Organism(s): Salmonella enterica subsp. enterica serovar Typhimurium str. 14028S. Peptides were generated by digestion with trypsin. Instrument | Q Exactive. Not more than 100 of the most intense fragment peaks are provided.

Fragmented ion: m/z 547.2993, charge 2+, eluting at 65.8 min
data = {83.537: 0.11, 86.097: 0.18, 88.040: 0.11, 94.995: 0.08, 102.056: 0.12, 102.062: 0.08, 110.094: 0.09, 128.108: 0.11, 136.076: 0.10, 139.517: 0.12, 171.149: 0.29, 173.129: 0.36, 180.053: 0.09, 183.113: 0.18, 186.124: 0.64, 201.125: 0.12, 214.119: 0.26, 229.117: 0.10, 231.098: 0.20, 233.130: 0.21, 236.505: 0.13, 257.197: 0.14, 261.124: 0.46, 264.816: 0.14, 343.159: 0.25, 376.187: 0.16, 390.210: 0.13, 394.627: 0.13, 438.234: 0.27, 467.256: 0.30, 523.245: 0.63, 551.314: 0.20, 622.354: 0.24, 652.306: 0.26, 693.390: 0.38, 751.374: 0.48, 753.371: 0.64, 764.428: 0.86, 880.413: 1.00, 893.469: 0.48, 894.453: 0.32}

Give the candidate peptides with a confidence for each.
VTEAAALAGYK, confident, 99%

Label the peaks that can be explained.
438.234 [y4] | 551.314 [y5] | 622.354 [y6] | 693.390 [y7] | 764.428 [y8] | 893.469 [y9] | 201.125 [b2] | 183.113 [b2-H2O] | 173.129 [a2] | 86.097 [imm L/I] | 102.056 [imm E] | 136.076 [imm Y]
Likely also present: NVEVFDTGGR/2 at m/z 547.27, with 214.119 [b2] | 343.159 [b3] | 390.210 [y4] | 652.306 [y6] | 751.374 [y7] | 880.413 [y8]